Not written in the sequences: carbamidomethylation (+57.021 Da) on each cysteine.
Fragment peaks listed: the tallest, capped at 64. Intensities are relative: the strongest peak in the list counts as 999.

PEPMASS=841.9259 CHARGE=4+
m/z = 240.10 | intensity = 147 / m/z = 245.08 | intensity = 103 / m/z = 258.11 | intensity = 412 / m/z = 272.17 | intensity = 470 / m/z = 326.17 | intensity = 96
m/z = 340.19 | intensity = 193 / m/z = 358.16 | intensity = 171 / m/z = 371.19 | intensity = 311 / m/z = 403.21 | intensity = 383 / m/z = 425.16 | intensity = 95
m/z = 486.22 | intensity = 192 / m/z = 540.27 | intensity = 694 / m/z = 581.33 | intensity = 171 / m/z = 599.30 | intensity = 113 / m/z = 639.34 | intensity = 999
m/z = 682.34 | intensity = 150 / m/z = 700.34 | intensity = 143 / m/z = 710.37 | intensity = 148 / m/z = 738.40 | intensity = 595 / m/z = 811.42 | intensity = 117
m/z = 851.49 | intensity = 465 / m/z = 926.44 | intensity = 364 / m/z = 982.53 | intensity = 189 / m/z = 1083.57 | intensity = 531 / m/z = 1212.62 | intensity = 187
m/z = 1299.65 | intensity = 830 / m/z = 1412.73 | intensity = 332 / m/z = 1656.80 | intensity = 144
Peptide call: VEQELTPELLQEWLDELSETMLVVHMPR
Probability: 99%
Could also be: none
Mods: none
Molecular formula: C149H238N36O48S2
Calculated monoisotopic mass: 3363.6731 Da
Intensity explained: 96%
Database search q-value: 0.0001
Interpreted peaks:
y2	272.17
y3	403.21
y4	540.27
y5	639.34
y6	738.40
y7	851.49
y8	982.53
y9	1083.57
y10	1212.62
y11	1299.65
y12	1412.73
y14	1656.80
b4	486.22
b5	599.30
b6	700.34
b8	926.44
b6-H2O	682.34
internal-EQ-H2O	240.10
internal-DE	245.08
internal-EQ	258.11
internal-PEL	340.19
internal-LDE	358.16
internal-QEL	371.19
internal-PELLQ	581.33
internal-PELLQE	710.37

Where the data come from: Enzyme: trypsin. For these measurements the instrument was Q Exactive Plus.